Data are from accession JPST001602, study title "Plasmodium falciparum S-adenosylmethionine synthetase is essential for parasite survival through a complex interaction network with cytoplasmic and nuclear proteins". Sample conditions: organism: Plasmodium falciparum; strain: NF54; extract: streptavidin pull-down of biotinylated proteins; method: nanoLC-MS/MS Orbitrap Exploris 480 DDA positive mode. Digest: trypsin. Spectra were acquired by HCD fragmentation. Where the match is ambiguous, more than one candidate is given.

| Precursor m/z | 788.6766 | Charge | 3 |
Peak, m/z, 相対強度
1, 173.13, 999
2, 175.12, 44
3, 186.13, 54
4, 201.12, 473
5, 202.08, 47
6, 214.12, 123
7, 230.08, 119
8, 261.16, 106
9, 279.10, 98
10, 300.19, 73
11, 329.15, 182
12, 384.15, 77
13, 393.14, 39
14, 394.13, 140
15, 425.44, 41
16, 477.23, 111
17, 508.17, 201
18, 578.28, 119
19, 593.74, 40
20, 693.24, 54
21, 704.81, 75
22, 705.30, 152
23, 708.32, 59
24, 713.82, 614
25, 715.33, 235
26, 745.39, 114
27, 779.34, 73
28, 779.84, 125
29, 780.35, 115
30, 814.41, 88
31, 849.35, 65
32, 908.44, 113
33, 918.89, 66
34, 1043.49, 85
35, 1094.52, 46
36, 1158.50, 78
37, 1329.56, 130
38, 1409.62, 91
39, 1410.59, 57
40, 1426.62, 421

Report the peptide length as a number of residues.
The peptide is 21 residues long.

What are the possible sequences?
- SIVNDYDMPGNDNDVHTSENK, probability 99%

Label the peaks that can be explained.
m/z 261.16: y2
m/z 477.23: y4
m/z 578.28: y5
m/z 715.33: y6
m/z 814.41: y7
m/z 1043.49: y9
m/z 1158.50: y10
m/z 1329.56: y12
m/z 1426.62: y13
m/z 713.82: y13++
m/z 779.34: y14++
m/z 201.12: b2
m/z 300.19: b3
m/z 704.81: y13-H2O++
m/z 705.30: y13-NH3++
m/z 173.13: a2
m/z 186.13: internal-VN-CO
m/z 202.08: internal-ND-CO
m/z 214.12: internal-VN
m/z 230.08: internal-ND
m/z 279.10: internal-DY
m/z 329.15: internal-VND
m/z 384.15: internal-PGND
m/z 393.14: internal-NDY
m/z 394.13: internal-DYD
m/z 508.17: internal-NDYD
m/z 779.84: y14++ isotope

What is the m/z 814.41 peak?
m/z 814.41 = y7; the last 7 residues (VHTSENK), charge 1+.